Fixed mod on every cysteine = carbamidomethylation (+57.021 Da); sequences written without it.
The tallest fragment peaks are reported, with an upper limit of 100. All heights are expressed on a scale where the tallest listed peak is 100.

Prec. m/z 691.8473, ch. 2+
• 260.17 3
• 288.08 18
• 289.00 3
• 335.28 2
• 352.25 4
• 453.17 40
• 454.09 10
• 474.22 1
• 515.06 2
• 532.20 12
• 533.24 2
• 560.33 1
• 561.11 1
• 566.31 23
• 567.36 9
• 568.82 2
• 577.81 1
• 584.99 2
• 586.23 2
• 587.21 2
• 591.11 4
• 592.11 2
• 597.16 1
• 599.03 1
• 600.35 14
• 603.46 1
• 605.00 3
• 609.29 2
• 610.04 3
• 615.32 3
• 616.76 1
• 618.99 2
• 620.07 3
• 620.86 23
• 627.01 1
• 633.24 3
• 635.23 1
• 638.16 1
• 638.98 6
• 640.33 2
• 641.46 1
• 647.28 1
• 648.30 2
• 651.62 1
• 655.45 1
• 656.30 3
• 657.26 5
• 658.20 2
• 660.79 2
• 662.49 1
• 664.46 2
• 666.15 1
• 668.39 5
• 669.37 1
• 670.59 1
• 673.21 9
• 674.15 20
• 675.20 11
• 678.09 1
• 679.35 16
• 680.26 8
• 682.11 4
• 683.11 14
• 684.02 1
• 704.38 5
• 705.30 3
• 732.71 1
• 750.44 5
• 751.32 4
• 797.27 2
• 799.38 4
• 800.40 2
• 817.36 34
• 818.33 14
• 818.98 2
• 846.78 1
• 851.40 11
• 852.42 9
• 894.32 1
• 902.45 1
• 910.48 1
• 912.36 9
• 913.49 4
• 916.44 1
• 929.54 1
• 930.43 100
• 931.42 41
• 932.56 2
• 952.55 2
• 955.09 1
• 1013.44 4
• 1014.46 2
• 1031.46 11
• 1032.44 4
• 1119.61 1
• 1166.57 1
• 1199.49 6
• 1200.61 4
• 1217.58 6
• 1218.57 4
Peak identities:
ion	m/z
y2 +WF	352.25
y3 +T	453.17
y4 +I	566.31
y5 +L	679.35
y6 +A	750.44
y7 +T	851.40
y8 +T	952.55
b5	532.20
b6 +T	633.24
b7 +A	704.38
b8 +L	817.36
b9 +I	930.43
b10 +T	1031.46
b11 +W	1217.58
b6-H2O	615.32
b8-H2O	799.38
b9-H2O	912.36
b10-H2O	1013.44
b11-H2O	1199.49
a3	288.08
precursor-H2O^2	683.11
y3+i	454.09
b5+i	533.24
y4+i	567.36
y5+i	680.26
b7+i	705.30
b8-H2O+i	800.40
b8+i	818.33
b9-H2O+i	913.49
b9+i	931.42
b10-H2O+i	1014.46
b10+i	1032.44
b11-H2O+i	1200.61
b11+i	1218.57
Peptide matches:
- DVTDTTALITWF | firm, 99%
Modified residues: none
Molecular formula: C64H95N13O21
Precursor mass error: +2.5 ppm
Bond coverage: 8 of 11
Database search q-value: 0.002
Protein: Tenascin (TNC, P24821)
Precursor neutral mass: 1381.680 Da
Residues the ladder does not order: D1-D4

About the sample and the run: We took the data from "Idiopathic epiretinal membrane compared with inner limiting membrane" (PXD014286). Taxon: Homo sapiens. The digestion used trypsin. MS2 spectra: CID, acquired on Orbitrap Fusion. Fragment m/z values are accurate only to about 0.5.